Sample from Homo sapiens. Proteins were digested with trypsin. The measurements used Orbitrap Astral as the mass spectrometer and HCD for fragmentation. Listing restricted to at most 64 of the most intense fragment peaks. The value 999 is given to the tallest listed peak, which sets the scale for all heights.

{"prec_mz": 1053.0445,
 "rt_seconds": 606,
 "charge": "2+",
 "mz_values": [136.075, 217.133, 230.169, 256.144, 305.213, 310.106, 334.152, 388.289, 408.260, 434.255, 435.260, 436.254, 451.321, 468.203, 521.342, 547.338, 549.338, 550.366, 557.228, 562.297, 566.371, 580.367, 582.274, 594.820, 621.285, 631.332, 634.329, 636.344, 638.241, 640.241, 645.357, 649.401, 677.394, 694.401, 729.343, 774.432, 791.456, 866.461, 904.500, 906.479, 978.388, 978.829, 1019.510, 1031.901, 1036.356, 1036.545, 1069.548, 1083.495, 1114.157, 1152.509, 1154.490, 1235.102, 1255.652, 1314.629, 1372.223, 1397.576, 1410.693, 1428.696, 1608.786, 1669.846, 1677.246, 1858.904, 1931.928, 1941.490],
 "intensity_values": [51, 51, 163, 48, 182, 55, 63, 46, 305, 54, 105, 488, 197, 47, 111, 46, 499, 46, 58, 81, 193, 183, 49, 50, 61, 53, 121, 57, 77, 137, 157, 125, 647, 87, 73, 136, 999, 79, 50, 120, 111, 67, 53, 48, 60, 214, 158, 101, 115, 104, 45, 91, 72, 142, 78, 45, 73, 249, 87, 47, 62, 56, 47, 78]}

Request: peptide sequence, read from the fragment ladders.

The precursor at m/z 1053.0445 with charge 2+ has a neutral mass of 2104.074 Da.

y series from the C-terminal end, starting value H2O + H+ (19.018):
y1 451.321: +432.303 = K(+304.21)
y2 580.367: +129.046 = E
y3 694.401: +114.034 = N
y4 791.456: +97.055 = P
y5 906.479: +115.023 = D
y6 1069.548: +163.069 = Y
y(n) 1428.696: +359.148 = a gap that this step does not resolve
y(n) 1669.846: +241.150 = perhaps L/I + Q (order unknown)
Remainder from the last y ion to MH+: 435.24 = M with the terminal +304.21

b series | from N-terminus | start H+ (1.007):
b1 436.254: +435.247 = M with the terminal +304.21
b2 549.338: +113.084 = L/I
b3 677.394: +128.056 = Q
b(n) 1036.545: +359.151 = a gap that this step does not resolve
b(n) 1314.629: +278.084 = perhaps D + Y, or M + M(+15.99) (order unknown)

That gives (tmtpro)-MLQ(359.151 Da)YDPNEK(tmtpro); these steps do not settle the rest. L stands for leucine or isoleucine, which have the same mass.

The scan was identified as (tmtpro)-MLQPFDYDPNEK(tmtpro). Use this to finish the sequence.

359.151 Da is PFD, whose residues add up to 359.148.
Total: 2104.080 Da calculated, 2104.074 Da from the precursor.

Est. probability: 99%
Matched peaks: 136.075 is imm Y, 305.213 is cleaved tag, 408.260 is a1+, 436.254 is b1+, 451.321 is y1+, 521.342 is a2+, 549.338 is b2+, 580.367 is y2+, 638.241 is internal PFDYD, 649.401 is a3+, 677.394 is b3+, 694.401 is y3+, 774.432 is y4-NH3+, 791.456 is y4+, 904.500 is b5-NH3+, 906.479 is y5+, 1019.510 is b6-NH3+, 1036.545 is b6+, 1069.548 is y6+, 1314.629 is b8+, 1410.693 is y9-H2O+, 1428.696 is y9+, 1669.846 is y11+